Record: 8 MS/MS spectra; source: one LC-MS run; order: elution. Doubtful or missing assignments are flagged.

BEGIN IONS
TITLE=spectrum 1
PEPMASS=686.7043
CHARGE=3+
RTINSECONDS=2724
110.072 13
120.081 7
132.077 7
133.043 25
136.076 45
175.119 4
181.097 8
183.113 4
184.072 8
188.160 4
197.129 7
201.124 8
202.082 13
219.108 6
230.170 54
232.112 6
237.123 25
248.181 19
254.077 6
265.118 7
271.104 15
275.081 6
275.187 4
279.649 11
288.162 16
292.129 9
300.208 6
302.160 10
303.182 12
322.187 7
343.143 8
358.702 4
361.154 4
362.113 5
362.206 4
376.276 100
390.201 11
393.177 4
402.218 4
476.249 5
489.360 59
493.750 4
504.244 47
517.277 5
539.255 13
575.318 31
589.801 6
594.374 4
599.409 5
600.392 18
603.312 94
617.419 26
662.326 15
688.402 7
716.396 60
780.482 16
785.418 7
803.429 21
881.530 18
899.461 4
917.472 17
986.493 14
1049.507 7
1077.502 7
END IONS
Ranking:
#1 [TMT6plex]-C[Carbamidomethyl]NVISNC[Carbamidomethyl]VTYQIK[TMT6plex] as its M+1 isotope | almost certain
Mods: a TMT 6/10/11-plex tag on the N-terminus, carbamidomethylation on C1, carbamidomethylation on C7 and a TMT 6/10/11-plex tag on K13
Formula: C83[13C]8H151N21[15N]2O26S2
Protein: Proliferation-associated protein 2g4, putative (PF3D7_1428300, Q8ILI2)
Species: Plasmodium falciparum
What each peak is:
  133.04 imm. C(cam)
  136.08 imm. Y
  183.11 int(IS-H2O)
  184.07 int(SN-H2O)
  201.12 int(IS)
  202.08 int(SN)
  230.17 cleaved tag
  237.12 int(TY-CO)
  265.12 int(TY)
  275.08 int(NC[Carbamidomethyl])
  292.13 int(YQ)
  343.14 int(C[Carbamidomethyl]VT-H2O)
  361.15 int(C[Carbamidomethyl]VT)
  362.11 int(SNC[Carbamidomethyl])
  362.21 a1
  376.28 y1
  390.20 b1
  393.18 int(TYQ)
  476.25 a2
  489.36 y2
  504.24 b2
  575.32 a3
  599.41 y3-H2O
  600.39 y3-NH3
  603.31 b3
  617.42 y3
  688.40 a4
  716.40 b4
  780.48 y4
  785.42 b5-H2O
  803.43 b5
  881.53 y5
  899.46 b6-H2O
  917.47 b6
  1049.51 a7
  1077.50 b7

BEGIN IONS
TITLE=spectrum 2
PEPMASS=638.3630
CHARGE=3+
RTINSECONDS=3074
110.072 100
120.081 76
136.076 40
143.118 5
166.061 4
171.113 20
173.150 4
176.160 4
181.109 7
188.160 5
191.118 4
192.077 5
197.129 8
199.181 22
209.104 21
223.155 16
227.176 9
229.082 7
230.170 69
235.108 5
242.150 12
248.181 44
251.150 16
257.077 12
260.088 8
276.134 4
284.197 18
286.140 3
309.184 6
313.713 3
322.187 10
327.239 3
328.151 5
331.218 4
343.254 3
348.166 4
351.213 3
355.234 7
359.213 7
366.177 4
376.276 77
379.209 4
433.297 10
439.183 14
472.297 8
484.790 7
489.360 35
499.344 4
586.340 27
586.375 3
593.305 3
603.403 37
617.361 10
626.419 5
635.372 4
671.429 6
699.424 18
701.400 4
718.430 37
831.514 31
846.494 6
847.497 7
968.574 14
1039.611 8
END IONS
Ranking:
#1 [TMT6plex]-ELNLFYNYHIK[TMT6plex] as its M+1 isotope | about even
#2 [TMT6plex]-ELNLFYNYHLK[TMT6plex] as its M+1 isotope | about even
These differ only by I and L, which have the same mass.
What each peak is, taking the likeliest candidate:
  110.07 imm. H
  120.08 imm. F
  136.08 imm. Y
  223.16 int(HI-CO)
  230.17 cleaved tag
  251.15 int(HI)
  313.71 y3(2+)
  331.22 a1
  359.21 b1
  376.28 y1
  472.30 b2
  489.36 y2
  586.34 b3
  626.42 y3
  671.43 a4
  699.42 b4
  846.49 b5
  847.50 b5 iso1

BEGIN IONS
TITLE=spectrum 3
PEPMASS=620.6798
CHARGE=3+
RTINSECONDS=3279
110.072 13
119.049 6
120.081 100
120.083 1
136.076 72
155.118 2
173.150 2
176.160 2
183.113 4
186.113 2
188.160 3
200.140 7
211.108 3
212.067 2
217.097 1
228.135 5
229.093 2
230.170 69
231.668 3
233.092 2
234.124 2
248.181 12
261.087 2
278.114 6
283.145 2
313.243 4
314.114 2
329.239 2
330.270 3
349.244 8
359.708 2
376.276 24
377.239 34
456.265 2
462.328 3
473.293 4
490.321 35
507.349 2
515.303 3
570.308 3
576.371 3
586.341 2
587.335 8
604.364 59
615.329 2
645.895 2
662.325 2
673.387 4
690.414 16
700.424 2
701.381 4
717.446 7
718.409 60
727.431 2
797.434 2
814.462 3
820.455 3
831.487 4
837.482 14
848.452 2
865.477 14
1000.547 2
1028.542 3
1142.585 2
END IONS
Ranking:
#1 [TMT6plex]-FLNNFYNLNNK[TMT6plex] as its M+1 isotope | almost certain
Mods: a TMT 6/10/11-plex tag on the N-terminus and a TMT 6/10/11-plex tag on K11
Formula: C81[13C]8H133N19[15N]2O22
Protein: Glycerophosphodiester phosphodiesterase (PF3D7_1406300, Q8IM31)
Species: Plasmodium falciparum
What each peak is:
  120.08 imm. F
  136.08 imm. Y
  200.14 int(LN-CO)
  228.14 int(LN)
  229.09 int(NN)
  230.17 cleaved tag
  278.11 int(YN)
  349.24 a1
  376.28 y1
  377.24 b1
  462.33 a2
  473.29 y2-NH3
  490.32 b2
  576.37 a3
  587.34 b3-NH3
  604.36 b3
  690.41 a4
  700.42 y4-NH3
  701.38 b4-NH3
  717.45 y4
  718.41 b4
  814.46 y5-NH3
  831.49 y5
  837.48 a5
  848.45 b5-NH3
  865.48 b5
  1000.55 a6
  1028.54 b6
  1142.59 b7

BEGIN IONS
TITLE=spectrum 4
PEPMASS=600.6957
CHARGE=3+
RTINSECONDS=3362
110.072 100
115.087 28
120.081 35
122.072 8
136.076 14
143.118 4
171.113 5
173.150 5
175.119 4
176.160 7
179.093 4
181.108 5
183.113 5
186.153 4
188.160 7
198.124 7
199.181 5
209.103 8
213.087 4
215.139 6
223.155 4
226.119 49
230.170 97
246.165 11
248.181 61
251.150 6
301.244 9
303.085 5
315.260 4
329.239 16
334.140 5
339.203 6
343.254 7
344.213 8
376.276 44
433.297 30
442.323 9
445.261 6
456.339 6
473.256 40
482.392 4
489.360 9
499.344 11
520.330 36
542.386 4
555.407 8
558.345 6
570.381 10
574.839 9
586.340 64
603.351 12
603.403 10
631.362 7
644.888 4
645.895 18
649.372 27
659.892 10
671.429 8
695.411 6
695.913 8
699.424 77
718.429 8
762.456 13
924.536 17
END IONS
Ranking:
#1 [TMT6plex]-NELLPQILESGK[TMT6plex] as its M+1 isotope | almost certain
Mods: a TMT 6/10/11-plex tag on the N-terminus and a TMT 6/10/11-plex tag on K12
Formula: C75[13C]8H141N17[15N]2O24
Protein: Nuclear protein localization protein 4, putative (PF3D7_0507700, Q8I426)
Species: Plasmodium falciparum
What each peak is:
  230.17 cleaved tag
  339.20 int(LPQ)
  344.21 b1
  376.28 y1
  433.30 y2
  445.26 a2
  473.26 b2
  520.33 y3
  558.35 a3
  586.34 b3
  631.36 y4-H2O
  649.37 y4
  671.43 a4
  699.42 b4
  762.46 y5
  924.54 b6

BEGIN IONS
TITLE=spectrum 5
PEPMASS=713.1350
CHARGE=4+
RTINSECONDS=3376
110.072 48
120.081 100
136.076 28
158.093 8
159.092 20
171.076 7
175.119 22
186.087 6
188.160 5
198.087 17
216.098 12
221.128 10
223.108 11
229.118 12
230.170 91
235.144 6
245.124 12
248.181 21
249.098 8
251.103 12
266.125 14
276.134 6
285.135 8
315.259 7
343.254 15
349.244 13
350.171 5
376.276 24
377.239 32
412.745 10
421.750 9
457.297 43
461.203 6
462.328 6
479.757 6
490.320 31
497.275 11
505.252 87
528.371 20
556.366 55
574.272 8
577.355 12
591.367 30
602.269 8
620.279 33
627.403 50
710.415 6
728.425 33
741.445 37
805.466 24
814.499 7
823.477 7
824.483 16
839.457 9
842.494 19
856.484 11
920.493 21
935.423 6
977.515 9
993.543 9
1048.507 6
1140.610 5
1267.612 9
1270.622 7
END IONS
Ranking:
#1 [TMT6plex]-INVANTFQSYVELFHQHTNK[TMT6plex] as its M+1 isotope | almost certain
Mods: a TMT 6/10/11-plex tag on the N-terminus and a TMT 6/10/11-plex tag on K20
Formula: C124[13C]8H200N32[15N]2O36
Protein: Haloacid dehalogenase-like hydrolase (PF3D7_1033400, Q8IJ74)
Species: Plasmodium falciparum
What each peak is:
  110.07 imm. H
  120.08 imm. F
  136.08 imm. Y
  158.09 int(AN-CO)
  186.09 int(AN)
  198.09 int(NT-H2O)
  216.10 int(NT)
  223.11 int(SY-CO)
  229.12 int(VE)
  230.17 cleaved tag
  251.10 int(SY)
  266.13 int(HQ)
  276.13 int(FQ)
  285.14 int(FH)
  315.26 a1
  343.25 b1
  350.17 int(SYV)
  376.28 y1
  457.30 b2
  490.32 y2
  497.28 y6(2+)
  528.37 a3
  556.37 b3
  591.37 y3
  627.40 b4
  710.42 y4-H2O
  728.43 y4
  741.45 b5
  814.50 a6
  824.48 b6-H2O
  839.46 y5-NH3
  842.49 b6
  856.48 y5
  993.54 y6
  1140.61 y7

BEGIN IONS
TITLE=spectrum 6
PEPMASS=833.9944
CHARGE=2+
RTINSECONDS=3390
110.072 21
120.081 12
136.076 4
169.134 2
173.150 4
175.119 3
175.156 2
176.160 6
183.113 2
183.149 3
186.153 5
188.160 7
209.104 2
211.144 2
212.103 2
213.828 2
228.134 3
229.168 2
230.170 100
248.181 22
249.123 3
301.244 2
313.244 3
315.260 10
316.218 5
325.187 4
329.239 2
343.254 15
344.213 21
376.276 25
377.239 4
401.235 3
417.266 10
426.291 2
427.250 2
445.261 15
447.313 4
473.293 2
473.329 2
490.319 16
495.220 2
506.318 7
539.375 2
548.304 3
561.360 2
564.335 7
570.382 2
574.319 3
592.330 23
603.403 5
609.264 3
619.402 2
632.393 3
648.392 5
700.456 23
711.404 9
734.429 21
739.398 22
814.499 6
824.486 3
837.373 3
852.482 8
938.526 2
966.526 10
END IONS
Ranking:
#1 [TMT6plex]-NTFFLNPLNK[TMT6plex] as its M+1 isotope | almost certain
Mods: a TMT 6/10/11-plex tag on the N-terminus and a TMT 6/10/11-plex tag on K10
Formula: C73[13C]8H126N16[15N]2O19
Protein: Glutamate dehydrogenase (gdh, Q9NGT0)
Species: Plasmodium falciparum
What each peak is:
  120.08 imm. F
  183.15 int(PL-CO)
  211.14 int(PL)
  212.10 int(NP)
  228.13 int(LN)
  230.17 cleaved tag
  249.12 int(TF)
  316.22 a1
  325.19 int(LNP)
  344.21 b1
  376.28 y1
  417.27 a2
  427.25 b2-H2O
  445.26 b2
  473.29 y2-NH3
  490.32 y2
  564.34 a3
  574.32 b3-H2O
  592.33 b3
  603.40 y3
  700.46 y4
  711.40 a4
  739.40 b4
  814.50 y5
  824.49 precursor-H2O(2+)
  852.48 b5
  938.53 a6
  966.53 b6

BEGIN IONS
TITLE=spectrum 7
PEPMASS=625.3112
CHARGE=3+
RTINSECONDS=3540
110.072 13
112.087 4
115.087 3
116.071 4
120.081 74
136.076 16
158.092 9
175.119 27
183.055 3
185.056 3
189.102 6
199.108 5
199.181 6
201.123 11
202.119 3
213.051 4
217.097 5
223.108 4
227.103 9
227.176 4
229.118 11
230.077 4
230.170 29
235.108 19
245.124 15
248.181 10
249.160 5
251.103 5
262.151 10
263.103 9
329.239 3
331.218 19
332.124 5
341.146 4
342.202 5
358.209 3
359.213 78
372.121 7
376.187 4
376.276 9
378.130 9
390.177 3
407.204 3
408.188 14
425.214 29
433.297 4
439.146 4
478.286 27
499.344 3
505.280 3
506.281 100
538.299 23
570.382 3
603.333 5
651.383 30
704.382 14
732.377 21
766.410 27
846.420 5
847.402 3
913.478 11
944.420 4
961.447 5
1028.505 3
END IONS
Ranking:
#1 [TMT6plex]-EFPENN[Deamidated]FDLIYSR | highly likely
Mods: a TMT 6/10/11-plex tag on the N-terminus and deamidation on N6
Formula: C83[13C]4H125N18[15N]O27
Protein: Phosphoethanolamine N-methyltransferase (PMT, Q8IDQ9)
Species: Plasmodium falciparum
What each peak is:
  112.09 imm. R-NH3
  120.08 imm. F
  136.08 imm. Y
  158.09 y1-NH3
  175.12 y1
  199.11 int(PE-CO)
  199.18 int(LI-CO)
  201.12 int(DL-CO)
  223.11 int(YS-CO)
  227.10 int(PE)
  227.18 int(LI)
  229.12 int(DL)
  230.08 int(NN[Deamidated])
  230.17 cleaved tag
  235.11 int(N[Deamidated]F-CO)
  245.12 y2-NH3
  251.10 int(YS)
  262.15 y2
  263.10 int(N[Deamidated]F)
  331.22 a1
  341.15 int(PEN)
  342.20 int(DLI)
  359.21 b1
  376.19 int(FDL)
  378.13 int(N[Deamidated]FD)
  407.20 y3-H2O
  408.19 y3-NH3
  425.21 y3
  478.29 a2
  506.28 b2
  538.30 y4
  603.33 b3
  651.38 y5
  704.38 a4
  732.38 b4
  766.41 y6
  846.42 b5
  913.48 y7
  944.42 b6-NH3
  961.45 b6
  1028.51 y8

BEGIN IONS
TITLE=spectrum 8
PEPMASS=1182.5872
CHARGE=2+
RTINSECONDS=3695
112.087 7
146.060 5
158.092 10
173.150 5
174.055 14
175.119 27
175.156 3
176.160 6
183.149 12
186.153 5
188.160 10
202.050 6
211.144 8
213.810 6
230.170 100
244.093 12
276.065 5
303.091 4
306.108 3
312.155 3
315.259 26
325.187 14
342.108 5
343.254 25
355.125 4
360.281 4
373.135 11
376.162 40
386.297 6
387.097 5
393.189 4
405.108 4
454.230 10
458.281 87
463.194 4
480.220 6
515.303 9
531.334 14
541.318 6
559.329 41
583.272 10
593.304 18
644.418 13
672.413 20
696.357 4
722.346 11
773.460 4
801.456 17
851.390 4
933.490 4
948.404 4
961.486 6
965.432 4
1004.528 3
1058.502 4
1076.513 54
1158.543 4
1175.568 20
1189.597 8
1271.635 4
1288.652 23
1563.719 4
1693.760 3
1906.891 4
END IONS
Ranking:
#1 [TMT6plex]-LDTIEC[Carbamidomethyl]DIPINEELSW[Dioxidation]R | highly likely
Mods: a TMT 6/10/11-plex tag on the N-terminus, carbamidomethylation on C6 and dioxidation on W16
Formula: C99[13C]4H163N24[15N]O36S
Protein: Hexokinase (HK, Q02155)
Species: Plasmodium falciparum
What each peak is:
  112.09 imm. R-NH3
  158.09 y1-NH3
  175.12 y1
  183.15 int(IP-CO)
  211.14 int(IP)
  230.17 cleaved tag
  244.09 int(NE)
  276.07 int(C[Carbamidomethyl]D)
  306.11 int(SW[Dioxidation])
  315.26 a1
  325.19 int(PIN)
  343.25 b1
  355.13 int(NEE-H2O)
  373.14 int(NEE)
  376.16 y2-NH3
  387.10 int(EC[Carbamidomethyl]D-H2O)
  393.19 y2
  405.11 int(EC[Carbamidomethyl]D)
  454.23 int(PINE)
  458.28 b2
  463.19 y3-NH3
  480.22 y3
  531.33 a3
  541.32 b3-H2O
  559.33 b3
  583.27 int(PINEE)
  593.30 y4
  644.42 a4
  672.41 b4
  696.36 int(PINEEL)
  722.35 y5
  773.46 a5
  801.46 b5
  851.39 y6
  933.49 a6
  948.40 y7-NH3
  961.49 b6
  965.43 y7
  1058.50 b7-H2O
  1076.51 b7
  1158.54 y9-NH3
  1175.57 y9
  1189.60 b8
  1271.64 y10-NH3
  1288.65 y10
  1563.72 y12
  1906.89 y15

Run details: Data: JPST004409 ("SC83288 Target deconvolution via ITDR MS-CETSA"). In terms of species, the sample is from Plasmodium falciparum. Recorded for this sample: run type: fraction series; material: live cells; treatment: SC83288 dose series and vehicle (DMSO); thermal challenge temperature: 37 °C; TMT channels: 10-point SC83288 concentration range and DMSO; fraction: 8. Protease used: trypsin. Instrument: Q Exactive; fragmentation: HCD.